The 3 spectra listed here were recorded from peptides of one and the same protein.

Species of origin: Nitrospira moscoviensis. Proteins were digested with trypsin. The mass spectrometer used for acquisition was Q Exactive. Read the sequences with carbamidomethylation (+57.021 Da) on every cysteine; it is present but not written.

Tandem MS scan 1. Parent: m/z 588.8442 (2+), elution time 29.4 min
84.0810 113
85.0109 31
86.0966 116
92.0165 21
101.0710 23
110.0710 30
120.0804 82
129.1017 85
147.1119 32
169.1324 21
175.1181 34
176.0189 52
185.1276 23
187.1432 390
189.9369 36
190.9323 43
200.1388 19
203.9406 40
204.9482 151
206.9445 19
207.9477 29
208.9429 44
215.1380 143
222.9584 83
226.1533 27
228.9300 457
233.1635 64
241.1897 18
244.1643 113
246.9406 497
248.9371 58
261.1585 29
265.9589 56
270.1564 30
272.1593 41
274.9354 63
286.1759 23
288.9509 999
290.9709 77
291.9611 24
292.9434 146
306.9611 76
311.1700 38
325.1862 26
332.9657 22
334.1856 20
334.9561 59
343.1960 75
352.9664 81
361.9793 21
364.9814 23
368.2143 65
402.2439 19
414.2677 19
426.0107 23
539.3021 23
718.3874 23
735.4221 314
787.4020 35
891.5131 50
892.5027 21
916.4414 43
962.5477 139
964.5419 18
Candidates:
  TIAGVPVHVQR: 0.99
Labelled peaks: 86.0966 = imm(L/I) | 101.0710 = imm(Q) | 110.0710 = imm(H) | 175.1181 = y1 | 187.1432 = a2 | 215.1380 = b2 | 286.1759 = b3 | 325.1862 = b4-H2O | 334.1856 = internal PVH | 343.1960 = b4 | 368.2143 = y6^2+ | 402.2439 = y3 | 539.3021 = y4 | 735.4221 = y6 | 891.5131 = y8 | 962.5477 = y9

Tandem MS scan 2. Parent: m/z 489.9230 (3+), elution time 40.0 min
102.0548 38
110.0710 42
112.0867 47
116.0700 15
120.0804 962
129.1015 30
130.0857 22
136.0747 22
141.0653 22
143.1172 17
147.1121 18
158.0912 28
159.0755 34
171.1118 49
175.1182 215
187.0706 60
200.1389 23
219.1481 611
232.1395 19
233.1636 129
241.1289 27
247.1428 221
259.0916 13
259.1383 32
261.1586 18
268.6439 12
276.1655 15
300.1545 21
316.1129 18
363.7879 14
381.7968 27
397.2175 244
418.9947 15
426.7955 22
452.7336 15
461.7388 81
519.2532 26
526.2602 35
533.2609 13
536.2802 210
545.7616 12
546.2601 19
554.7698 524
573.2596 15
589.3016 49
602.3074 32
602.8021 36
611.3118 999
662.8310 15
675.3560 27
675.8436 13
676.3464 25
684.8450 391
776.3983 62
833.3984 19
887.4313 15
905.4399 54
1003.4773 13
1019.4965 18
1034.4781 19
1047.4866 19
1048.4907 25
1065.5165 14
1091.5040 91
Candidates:
  VFLGEETRPYTR: 0.99
Labelled peaks: 102.0548 = imm(E) | 112.0867 = imm(R-NH3) | 120.0804 = imm(F) | 136.0747 = imm(Y) | 143.1172 = internal LG-CO | 158.0912 = y1-NH3 | 159.0755 = internal GE-CO | 171.1118 = internal LG | 175.1182 = y1 | 187.0706 = internal GE | 219.1481 = a2 | 233.1636 = internal FL-CO | 247.1428 = b2 | 259.0916 = internal EE | 259.1383 = y2-NH3 | 261.1586 = internal FL | 268.6439 = y4^2+ | 276.1655 = y2 | 300.1545 = internal LGE | 316.1129 = internal GEE | 397.2175 = y6^2+ | 452.7336 = y7-H2O^2+ | 461.7388 = y7^2+ | 519.2532 = y4-NH3 | 526.2602 = y8^2+ | 536.2802 = y4 | 545.7616 = y9-H2O^2+ | 546.2601 = y9-NH3^2+ | 554.7698 = y9^2+ | 602.3074 = y10-H2O^2+ | 602.8021 = y10-NH3^2+ | 611.3118 = y10^2+ | 675.3560 = y5-NH3 | 675.8436 = y11-H2O^2+ | 684.8450 = y11^2+ | 776.3983 = y6-NH3 | 905.4399 = y7-NH3 | 1034.4781 = y8-NH3 | 1091.5040 = y9-NH3

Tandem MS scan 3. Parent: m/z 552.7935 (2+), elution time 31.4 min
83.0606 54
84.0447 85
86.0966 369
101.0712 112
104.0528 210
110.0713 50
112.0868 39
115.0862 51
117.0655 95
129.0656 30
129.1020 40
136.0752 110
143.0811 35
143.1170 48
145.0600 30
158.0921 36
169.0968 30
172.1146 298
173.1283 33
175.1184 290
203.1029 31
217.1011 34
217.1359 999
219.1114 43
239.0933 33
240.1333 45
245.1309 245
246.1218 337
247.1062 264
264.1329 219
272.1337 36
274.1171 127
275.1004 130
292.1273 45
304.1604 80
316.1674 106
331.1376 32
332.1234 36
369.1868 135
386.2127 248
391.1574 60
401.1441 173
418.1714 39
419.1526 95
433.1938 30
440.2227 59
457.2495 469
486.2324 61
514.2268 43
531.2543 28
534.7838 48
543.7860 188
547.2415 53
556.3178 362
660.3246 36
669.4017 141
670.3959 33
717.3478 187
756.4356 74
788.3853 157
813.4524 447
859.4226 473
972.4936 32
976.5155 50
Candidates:
  QYGSLVAPNR: 0.99
Labelled peaks: 84.0447 = imm(Q-NH3) | 86.0966 = imm(L/I) | 101.0712 = a1 | 112.0868 = imm(R-NH3) | 117.0655 = internal GS-CO | 136.0752 = imm(Y) | 145.0600 = internal GS | 158.0921 = y1-NH3 | 169.0968 = internal AP | 175.1184 = y1 | 264.1329 = a2 | 272.1337 = y2-NH3 | 274.1171 = b2-H2O | 275.1004 = b2-NH3 | 292.1273 = b2 | 331.1376 = b3-H2O | 332.1234 = b3-NH3 | 369.1868 = y3-NH3 | 386.2127 = y3 | 418.1714 = b4-H2O | 419.1526 = b4-NH3 | 440.2227 = y4-NH3 | 457.2495 = y4 | 531.2543 = b5-H2O | 543.7860 = parent-H2O^2+ | 556.3178 = y5 | 669.4017 = y6 | 756.4356 = y7 | 813.4524 = y8 | 976.5155 = y9
Probably co-isolated: MIAAGLNEER/2 at m/z 552.28, with 245.1309 = b2 | 304.1604 = y2 | 316.1674 = b3 | 547.2415 = y4 | 660.3246 = y5 | 717.3478 = y6 | 788.3853 = y7 | 859.4226 = y8

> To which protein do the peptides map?
Alanine--tRNA ligase (alaS, A0A0K2GD80).

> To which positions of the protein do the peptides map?
VFLGEETRPYTR (50-61), QYGSLVAPNR (585-594), TIAGVPVHVQR (766-776).

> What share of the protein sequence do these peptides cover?
4% of the protein: 33 of 877 residues.